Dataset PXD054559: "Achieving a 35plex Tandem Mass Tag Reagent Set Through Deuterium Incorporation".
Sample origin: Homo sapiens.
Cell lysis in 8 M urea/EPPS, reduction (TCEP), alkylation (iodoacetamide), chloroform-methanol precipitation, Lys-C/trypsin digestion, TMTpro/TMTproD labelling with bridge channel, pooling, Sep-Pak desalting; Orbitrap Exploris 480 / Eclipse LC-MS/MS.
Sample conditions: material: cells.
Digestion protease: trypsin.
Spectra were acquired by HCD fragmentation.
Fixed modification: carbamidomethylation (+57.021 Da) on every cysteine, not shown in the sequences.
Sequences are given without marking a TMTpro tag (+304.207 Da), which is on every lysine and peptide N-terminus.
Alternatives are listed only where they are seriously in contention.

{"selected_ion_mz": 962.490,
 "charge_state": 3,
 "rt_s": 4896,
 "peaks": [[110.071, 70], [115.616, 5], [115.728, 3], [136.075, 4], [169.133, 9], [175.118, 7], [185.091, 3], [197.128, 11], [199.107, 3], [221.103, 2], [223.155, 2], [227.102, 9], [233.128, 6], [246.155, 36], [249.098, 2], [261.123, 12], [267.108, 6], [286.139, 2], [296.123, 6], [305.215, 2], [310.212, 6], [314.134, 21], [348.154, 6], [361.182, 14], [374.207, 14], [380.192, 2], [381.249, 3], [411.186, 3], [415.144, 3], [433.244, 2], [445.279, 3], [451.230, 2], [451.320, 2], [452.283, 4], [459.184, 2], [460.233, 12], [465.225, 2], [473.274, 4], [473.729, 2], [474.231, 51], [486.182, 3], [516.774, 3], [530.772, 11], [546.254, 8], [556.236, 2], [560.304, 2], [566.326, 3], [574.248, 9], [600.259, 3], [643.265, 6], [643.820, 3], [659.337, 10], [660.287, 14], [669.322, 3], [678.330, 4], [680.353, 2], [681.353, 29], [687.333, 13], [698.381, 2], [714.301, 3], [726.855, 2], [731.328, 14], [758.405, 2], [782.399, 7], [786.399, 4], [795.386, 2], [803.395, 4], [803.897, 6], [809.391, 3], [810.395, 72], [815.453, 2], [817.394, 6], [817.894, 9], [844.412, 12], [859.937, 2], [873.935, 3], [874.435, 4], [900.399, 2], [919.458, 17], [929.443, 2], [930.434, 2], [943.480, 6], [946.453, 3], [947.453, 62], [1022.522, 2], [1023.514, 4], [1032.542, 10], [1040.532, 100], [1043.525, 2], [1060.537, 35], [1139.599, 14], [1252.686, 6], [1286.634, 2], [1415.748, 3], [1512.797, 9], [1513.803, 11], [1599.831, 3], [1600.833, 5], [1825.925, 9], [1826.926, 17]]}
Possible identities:
- FNDEHIPESPYLVPVIAPSDDAR, very high
PTMs: only the fixed ones
Calculated mass: 2884.4568 Da
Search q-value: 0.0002
Peak annotations:
mz,ion
110.071,Imm-H
136.075,Imm-Y
169.133,int VP-CO
175.118,y1
185.091,int SP
197.128,int VP
199.107,int PE-CO
227.102,int PE
233.128,int PY-CO
246.155,y2
249.098,int EH-H2O
261.123,int PY
267.108,int EH
296.123,int PES-H2O
305.215,cleaved tag
310.212,int LVP
314.134,int PES
348.154,int SPY
361.182,y3
374.207,int PYL
380.192,int EHI
381.249,int PVIA
411.186,int PESP
415.144,int PSDD
452.283,b1
459.184,y4-NH3
465.225,b5-H2O(2+)
473.274,int PYLV
474.231,b5(2+)
486.182,int PSDDA
530.772,b6(2+)
566.326,b2
574.248,int PESPY
643.265,y6-NH3
643.820,b8(2+)
660.287,y6
678.330,b9-H2O(2+)
681.353,b3
687.333,b9(2+)
714.301,y7-NH3
726.855,b10-H2O(2+)
731.328,y7
782.399,a4
810.395,b4
817.394,b11(2+)
817.894,b11(2+)+i
844.412,y8
873.935,b12(2+)
874.435,b12(2+)+i
919.458,a5
929.443,b5-H2O
930.434,b5-NH3
943.480,y9
947.453,b5
1022.522,y10-H2O
1023.514,y10-NH3
1032.542,a6
1040.532,y10
1060.537,b6
1139.599,y11
1252.686,y12
1286.634,b8
1415.748,y13
1512.797,y14
1513.803,y14+i
1599.831,y15
1600.833,y15+i
1825.925,y17
1826.926,y17+i